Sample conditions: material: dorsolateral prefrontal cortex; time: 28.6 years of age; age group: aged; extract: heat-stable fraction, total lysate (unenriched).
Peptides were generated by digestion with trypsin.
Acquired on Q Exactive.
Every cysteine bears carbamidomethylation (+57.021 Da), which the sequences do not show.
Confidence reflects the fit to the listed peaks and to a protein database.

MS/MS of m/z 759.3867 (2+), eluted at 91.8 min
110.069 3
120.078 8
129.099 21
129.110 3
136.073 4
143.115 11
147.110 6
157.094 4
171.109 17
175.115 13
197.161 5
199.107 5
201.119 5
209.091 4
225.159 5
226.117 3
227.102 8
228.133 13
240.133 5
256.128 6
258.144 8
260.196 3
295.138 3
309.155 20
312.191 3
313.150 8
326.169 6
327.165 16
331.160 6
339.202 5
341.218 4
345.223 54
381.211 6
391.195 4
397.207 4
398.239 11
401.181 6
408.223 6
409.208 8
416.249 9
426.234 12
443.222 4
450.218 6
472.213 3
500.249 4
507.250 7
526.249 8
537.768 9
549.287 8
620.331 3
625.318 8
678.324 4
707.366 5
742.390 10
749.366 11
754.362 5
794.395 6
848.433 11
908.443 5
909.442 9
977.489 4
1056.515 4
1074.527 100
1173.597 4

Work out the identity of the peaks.
1074.53  y10
327.17  b4-H2O
426.23  b5-H2O
848.43  y8
749.37  y7
537.77  y10^2
549.29  y5
258.14  b3
526.25  int(PEVAE)
625.32  int(PEVAEV)
326.17  int(VPE)
450.22  y4
240.13  b3-H2O
1056.52  y10-H2O
678.32  y6
397.21  int(PEVA)
1173.60  y11

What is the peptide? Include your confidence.
GLSSVPEVAEVESSK
Confidence: high
Likely co-fragmented peptide: GVSGDRDENSFSLNSSLSSSAR, 3+, precursor 758.02. Ions: y5 507.25, y6 620.33, y7 707.37, y8 794.40, y9 908.44